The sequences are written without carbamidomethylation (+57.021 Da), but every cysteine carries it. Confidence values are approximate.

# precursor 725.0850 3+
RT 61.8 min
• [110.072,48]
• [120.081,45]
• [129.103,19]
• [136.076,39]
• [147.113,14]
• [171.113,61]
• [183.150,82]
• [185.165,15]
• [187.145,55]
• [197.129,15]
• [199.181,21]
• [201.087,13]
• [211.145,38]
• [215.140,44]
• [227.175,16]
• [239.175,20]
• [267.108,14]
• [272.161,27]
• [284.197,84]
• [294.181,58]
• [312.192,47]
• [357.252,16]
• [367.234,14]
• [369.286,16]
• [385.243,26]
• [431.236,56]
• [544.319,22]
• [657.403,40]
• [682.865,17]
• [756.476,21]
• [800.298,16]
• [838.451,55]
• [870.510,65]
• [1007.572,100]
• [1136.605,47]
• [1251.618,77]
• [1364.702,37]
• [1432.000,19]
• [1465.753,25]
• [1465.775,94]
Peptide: LGLLTPITIDEHNVLIAGQR
Confidence: probable
Also possible: none found
Formula: C97H165N27O29
Error: +3.0 ppm
Bond coverage: 12 of 19
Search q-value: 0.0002
Protein: ParB-like nuclease (TPE_0667, S5ZYL7)
Peak labels: y4 at 431.24, y5 at 544.32, y6 at 657.40, y7 at 756.48, y8 at 870.51, y9 at 1007.57, y10 at 1136.61, y12 at 1364.70, y12 2+ at 682.87, y13 at 1465.78, y15 2+ at 838.45, b2 at 171.11, b3 at 284.20, int. PI-CO at 183.15, int. LT-CO at 187.15, int. LT-H2O at 197.13, int. LL-CO at 199.18, int. PI at 211.15, int. LT at 215.14, int. LL at 227.18, int. EH at 267.11, int. LTP-H2O at 294.18, int. LTP at 312.19, int. GLLT at 385.24, imm. H at 110.07

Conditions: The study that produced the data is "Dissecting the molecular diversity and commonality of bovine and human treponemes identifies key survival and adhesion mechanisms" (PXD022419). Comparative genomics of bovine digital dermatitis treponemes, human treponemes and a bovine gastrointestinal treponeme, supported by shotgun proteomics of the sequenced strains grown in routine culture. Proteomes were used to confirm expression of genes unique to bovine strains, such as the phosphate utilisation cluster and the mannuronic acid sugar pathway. Conditions of this sample: organism: Treponema pedis; material: cell pellet. Proteins were proteolysed with trypsin. Spectrometer: Q Exactive.